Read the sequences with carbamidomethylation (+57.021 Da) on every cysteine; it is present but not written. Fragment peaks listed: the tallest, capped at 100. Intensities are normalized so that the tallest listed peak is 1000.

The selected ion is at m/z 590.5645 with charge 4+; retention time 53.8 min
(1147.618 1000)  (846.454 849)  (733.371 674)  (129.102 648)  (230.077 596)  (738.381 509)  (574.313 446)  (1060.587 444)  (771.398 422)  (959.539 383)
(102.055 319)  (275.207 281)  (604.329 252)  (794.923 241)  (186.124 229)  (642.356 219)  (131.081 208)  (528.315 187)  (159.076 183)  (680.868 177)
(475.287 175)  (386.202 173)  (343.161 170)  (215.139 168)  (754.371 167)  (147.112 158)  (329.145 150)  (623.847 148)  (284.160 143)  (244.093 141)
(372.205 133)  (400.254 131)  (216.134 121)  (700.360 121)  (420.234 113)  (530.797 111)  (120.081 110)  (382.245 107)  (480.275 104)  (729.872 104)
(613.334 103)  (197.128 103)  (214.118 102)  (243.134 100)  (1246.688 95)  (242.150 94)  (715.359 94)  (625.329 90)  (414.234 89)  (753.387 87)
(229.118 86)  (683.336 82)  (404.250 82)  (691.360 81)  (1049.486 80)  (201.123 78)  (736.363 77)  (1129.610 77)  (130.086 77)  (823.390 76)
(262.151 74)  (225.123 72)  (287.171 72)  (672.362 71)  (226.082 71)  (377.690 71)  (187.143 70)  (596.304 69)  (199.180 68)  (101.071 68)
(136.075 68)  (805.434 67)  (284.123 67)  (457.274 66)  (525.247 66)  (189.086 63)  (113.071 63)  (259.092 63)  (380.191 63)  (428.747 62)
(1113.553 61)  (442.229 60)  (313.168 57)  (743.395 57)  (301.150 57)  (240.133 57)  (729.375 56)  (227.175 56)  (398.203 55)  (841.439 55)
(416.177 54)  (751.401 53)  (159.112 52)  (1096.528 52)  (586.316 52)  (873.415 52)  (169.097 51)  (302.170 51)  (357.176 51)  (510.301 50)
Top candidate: ASKLQNELDNVSTLLEEAEKK
Estimated confidence: confident
Elemental formula: C100H171N27O38 | Calculated monoisotopic mass: 2358.2278 Da | Mass error: +0.4 ppm | Explained intensity: 85% | Backbone bonds with an ion: 19 of 20 | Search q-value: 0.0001 | Source protein: Myosin-10 (MYH10, P35580) | Species: Homo sapiens | Precursor neutral mass: 2358.229 Da | Residues whose order the peaks leave open: A1-S2
Ions assigned: 147.11 y1+; 275.21 y2+; 404.25 y3+; 475.29 y4+; 604.33 y5+; 733.37 y6+; 846.45 y7+; 959.54 y8+; 480.28 y8++; 1060.59 y9+; 530.80 y9++; 1147.62 y10+; 574.31 y10++; 1246.69 y11+; 623.85 y11++; 680.87 y12++; 738.38 y13++; 794.92 y14++; 159.08 b2+; 287.17 b3+; 400.25 b4+; 528.32 b5+; 642.36 b6+; 771.40 b7+; 386.20 b7++; 1113.55 b10+; 129.10 y1-H2O+; 130.09 y1-NH3+; 457.27 y4-H2O+; 715.36 y6-H2O+; 1129.61 y10-H2O+; 729.38 y13-H2O++; 729.87 y13-NH3++; 382.25 b4-H2O+; 510.30 b5-H2O+; 625.33 b6-NH3+; 313.17 b6-NH3++; 753.39 b7-H2O+; 754.37 b7-NH3+; 377.69 b7-NH3++; 1096.53 b10-NH3+; 131.08 a2+; 186.12 NV-CO internal; 187.14 TL-CO internal; 189.09 ST internal; 197.13 TL-H2O internal; 199.18 LL-CO internal; 201.12 LD-CO internal; 214.12 NV internal; 215.14 TL internal; 216.13 SK internal; 225.12 EL-H2O internal; 226.08 NE-H2O internal; 227.18 LL internal; 229.12 LD internal; 230.08 DN internal; 242.15 LQ internal; 243.13 EL internal; 244.09 NE internal; 259.09 EE internal; 284.16 STL-H2O internal; 301.15 NVS internal; 302.17 STL internal; 329.15 DNV internal; 343.16 LDN internal; 357.18 NEL internal; 416.18 DNVS internal; 442.23 LDNV internal; 101.07 immonium Q; 102.06 immonium E

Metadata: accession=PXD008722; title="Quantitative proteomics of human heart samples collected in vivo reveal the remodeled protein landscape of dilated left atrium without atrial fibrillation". Source organism: Homo sapiens. Conditions of this sample: material: right atrium biopsy; clinical group: mitral valve regurgitation; fraction: 10. Digestion of the proteins employed trypsin. Instrument: Q Exactive; fragmentation: HCD.